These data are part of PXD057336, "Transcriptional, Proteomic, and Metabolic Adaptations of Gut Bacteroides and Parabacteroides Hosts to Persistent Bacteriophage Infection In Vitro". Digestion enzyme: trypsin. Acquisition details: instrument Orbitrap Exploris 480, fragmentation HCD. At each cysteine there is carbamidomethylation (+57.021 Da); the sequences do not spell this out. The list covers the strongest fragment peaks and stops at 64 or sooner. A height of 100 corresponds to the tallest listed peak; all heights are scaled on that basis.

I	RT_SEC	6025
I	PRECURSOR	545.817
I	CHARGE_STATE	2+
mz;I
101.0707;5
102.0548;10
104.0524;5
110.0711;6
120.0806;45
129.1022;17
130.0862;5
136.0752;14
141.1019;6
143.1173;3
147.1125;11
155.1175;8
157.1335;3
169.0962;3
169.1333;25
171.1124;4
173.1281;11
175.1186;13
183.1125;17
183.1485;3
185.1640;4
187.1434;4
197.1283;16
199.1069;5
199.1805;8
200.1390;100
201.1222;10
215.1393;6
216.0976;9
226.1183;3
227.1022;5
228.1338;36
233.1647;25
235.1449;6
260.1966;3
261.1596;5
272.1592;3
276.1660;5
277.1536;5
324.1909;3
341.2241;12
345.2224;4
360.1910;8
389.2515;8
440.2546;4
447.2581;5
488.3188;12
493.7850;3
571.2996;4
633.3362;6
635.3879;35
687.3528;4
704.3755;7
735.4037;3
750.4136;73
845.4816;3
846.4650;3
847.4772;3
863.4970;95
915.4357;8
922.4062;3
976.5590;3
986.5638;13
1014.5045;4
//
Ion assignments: y1 +R = 175.1186; y2 +T = 276.1660; y3 +I = 389.2515; y4 +V = 488.3188; y5 +F = 635.3879; y6 +D = 750.4136; y7 +L = 863.4970; b2 +NL = 228.1338; y7-H2O = 845.4816; y7-NH3 = 846.4650; b3-NH3 = 324.1909; a2 = 200.1390; internal-IT-CO = 187.1434; internal-IT-H2O = 197.1283; internal-IT = 215.1393; Imm-F = 120.0806
What it could be: {"NLLDFVITR": "99%"}
Mods: none; Intensity explained: 57%; Observed mass: 1089.619 Da; Order not fixed by the main ion series: N1-L2
Probably mixed in: TVAVSGFGNVAWGAATK (3+), giving y1 = 147.1125; b2 = 201.1222; b3 = 272.1592; y5 = 447.2581; y6 = 633.3362; y7 = 704.3755